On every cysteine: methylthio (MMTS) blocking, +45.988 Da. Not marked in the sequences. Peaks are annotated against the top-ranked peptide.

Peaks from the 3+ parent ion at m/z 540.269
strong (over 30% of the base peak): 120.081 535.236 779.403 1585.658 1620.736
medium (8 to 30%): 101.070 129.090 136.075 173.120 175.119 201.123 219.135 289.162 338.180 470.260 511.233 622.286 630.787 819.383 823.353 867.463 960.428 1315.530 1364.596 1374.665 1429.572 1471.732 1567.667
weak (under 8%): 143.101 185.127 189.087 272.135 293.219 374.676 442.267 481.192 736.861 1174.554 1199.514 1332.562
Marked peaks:
- y7, 823.35
- y8 +H, 960.43
- y10 +LT, 1174.55
- y12 +SL, 1374.67
- y13 +P, 1471.73
- Imm-F, 120.08
Best candidate: FPSLLTHNENMSTK, 90%
Backbone bonds with an ion: 5 of 13
Observed mass: 1617.785 Da
Stretches of unproven order: S3-L4, L5-T6, N8-K14

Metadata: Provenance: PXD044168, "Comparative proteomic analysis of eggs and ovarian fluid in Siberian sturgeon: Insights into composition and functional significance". Origin (species): Acipenser baerii. Digestion was done with trypsin. Acquired on Orbitrap Exploris 480.